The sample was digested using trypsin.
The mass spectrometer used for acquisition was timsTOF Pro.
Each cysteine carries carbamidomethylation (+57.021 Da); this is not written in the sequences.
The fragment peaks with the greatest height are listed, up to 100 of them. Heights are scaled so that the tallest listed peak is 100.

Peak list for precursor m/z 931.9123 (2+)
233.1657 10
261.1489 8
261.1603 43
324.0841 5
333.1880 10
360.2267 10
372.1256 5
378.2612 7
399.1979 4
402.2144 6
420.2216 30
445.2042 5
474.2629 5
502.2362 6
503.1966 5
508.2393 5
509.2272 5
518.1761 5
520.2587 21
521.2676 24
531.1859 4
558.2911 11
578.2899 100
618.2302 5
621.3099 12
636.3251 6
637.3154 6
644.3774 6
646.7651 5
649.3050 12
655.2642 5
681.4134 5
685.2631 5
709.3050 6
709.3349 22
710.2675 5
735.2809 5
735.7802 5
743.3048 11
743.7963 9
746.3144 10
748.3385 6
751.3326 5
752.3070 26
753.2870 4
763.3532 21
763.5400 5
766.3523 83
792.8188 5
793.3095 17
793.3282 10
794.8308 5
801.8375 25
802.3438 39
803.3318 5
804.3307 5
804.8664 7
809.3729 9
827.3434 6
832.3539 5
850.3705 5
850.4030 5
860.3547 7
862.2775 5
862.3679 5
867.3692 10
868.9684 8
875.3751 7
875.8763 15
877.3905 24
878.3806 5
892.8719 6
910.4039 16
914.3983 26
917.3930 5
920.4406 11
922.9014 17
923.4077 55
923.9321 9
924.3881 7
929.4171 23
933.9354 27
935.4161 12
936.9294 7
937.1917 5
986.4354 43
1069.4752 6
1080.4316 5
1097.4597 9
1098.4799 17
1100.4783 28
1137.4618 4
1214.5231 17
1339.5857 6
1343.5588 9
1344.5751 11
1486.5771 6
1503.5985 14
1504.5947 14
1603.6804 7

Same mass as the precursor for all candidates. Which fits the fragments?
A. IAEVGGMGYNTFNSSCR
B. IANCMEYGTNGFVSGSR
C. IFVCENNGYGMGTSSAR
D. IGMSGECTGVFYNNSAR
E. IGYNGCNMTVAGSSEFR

Which one? C, IFVCENNGYGMGTSSAR.

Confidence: confident, 99%
Labelled peaks: a2 = 233.17 | b2 = 261.16 | y3 = 333.19 | b3 = 360.23 | y4-H2O = 402.21 | y4 = 420.22 | internal-VCEN = 503.20 | b4 = 520.26 | y5 = 521.27 | y6 = 578.29 | a5 = 621.31 | b5 = 649.31 | y7 = 709.33 | y14-H2O 2+ = 743.30 | y14-NH3 2+ = 743.80 | b6-NH3 = 746.31 | y8-H2O = 748.34 | y14 2+ = 752.31 | b6 = 763.35 | y8 = 766.35 | y15-NH3 2+ = 793.33 | y15 2+ = 801.84 | y15 2+ M+1 = 802.34 | b7-NH3 = 860.35 | y16 2+ = 875.38 | b7 = 877.39 | b8-NH3 = 917.39 | precursor-H2O 2+ = 922.90 | precursor-NH3 2+ = 923.41 | y9 = 929.42 | y10 = 986.44 | a9 = 1069.48 | b9 = 1097.46 | y11 = 1100.48 | b10-NH3 = 1137.46 | y12 = 1214.52 | y13 = 1343.56 | y14-NH3 = 1486.58 | y14 = 1503.60 | y14 M+1 = 1504.59